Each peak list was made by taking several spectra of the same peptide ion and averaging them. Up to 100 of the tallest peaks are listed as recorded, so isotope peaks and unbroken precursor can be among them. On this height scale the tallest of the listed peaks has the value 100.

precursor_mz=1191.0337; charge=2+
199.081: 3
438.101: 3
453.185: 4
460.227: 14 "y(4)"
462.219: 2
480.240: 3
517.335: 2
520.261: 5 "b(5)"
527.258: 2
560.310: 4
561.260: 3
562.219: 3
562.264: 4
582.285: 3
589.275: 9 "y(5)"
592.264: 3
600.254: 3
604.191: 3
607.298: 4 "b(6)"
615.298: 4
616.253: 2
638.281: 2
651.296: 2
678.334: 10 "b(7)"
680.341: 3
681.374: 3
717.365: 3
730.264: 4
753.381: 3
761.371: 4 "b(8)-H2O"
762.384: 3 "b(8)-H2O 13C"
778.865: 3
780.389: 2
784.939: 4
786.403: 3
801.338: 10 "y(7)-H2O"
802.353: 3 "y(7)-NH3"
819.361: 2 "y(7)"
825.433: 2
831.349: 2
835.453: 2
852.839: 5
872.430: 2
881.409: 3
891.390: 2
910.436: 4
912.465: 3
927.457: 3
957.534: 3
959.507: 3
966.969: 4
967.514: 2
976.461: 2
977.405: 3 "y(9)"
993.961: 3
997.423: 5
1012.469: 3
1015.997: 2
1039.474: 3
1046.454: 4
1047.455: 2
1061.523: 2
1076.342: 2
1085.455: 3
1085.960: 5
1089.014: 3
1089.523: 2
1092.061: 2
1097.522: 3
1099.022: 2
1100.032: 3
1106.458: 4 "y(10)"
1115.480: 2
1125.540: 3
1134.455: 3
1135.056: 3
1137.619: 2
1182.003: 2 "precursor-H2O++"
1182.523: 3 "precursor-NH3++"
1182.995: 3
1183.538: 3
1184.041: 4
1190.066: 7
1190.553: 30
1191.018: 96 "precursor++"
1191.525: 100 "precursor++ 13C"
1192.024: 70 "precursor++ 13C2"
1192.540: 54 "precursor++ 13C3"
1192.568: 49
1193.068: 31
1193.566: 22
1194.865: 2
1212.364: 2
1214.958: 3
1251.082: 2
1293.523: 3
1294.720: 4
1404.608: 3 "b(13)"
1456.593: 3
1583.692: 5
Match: VLGYSSATFYADEGTTEEPMGR [fairly high, 90%]
Modified residues: none
Order not shown by the fragments: V1-S5, T8-D12, G14-T15, T16-E17, P19-R22

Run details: In terms of species, the sample is from Zea mays. Dissociation method: CID.